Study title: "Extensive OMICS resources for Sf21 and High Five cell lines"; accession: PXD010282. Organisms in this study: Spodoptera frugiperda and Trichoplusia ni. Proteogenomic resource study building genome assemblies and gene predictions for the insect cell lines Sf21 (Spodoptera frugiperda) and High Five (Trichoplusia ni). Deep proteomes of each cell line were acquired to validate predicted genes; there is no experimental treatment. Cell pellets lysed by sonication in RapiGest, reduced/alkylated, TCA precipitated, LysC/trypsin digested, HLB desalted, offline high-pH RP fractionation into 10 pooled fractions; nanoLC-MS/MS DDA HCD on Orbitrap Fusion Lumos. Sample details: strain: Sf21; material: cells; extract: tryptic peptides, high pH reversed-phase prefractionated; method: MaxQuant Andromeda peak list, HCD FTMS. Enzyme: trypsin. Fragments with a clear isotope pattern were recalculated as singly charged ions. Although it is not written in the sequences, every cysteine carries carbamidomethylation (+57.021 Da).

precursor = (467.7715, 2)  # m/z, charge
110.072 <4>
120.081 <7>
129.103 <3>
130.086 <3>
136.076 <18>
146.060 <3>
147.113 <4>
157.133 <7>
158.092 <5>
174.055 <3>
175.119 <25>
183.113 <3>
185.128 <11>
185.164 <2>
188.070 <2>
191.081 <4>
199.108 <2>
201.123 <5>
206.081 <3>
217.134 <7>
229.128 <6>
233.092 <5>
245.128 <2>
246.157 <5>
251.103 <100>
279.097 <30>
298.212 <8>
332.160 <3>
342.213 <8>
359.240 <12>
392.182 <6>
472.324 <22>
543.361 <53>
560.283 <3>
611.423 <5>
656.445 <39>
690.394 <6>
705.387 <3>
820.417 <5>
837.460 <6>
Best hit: DYLAILAR
P(correct): 99%
Formula: C43H71N11O12
Calculated mass: 933.5284 Da
Precursor error: +0.1 ppm
Bond coverage: 6 of 7
Neutral mass: 933.528 Da
Annotation:
y1: 175.119
y2: 246.157
y3: 359.240
y4: 472.324
y5: 543.361
y6: 656.445
b2: 279.097
b3: 392.182
y1-NH3: 158.092
y2-NH3: 229.128
y3-NH3: 342.213
a2: 251.103
int LA-CO: 157.133
int LA: 185.128
int LAI: 298.212
imm. Y: 136.076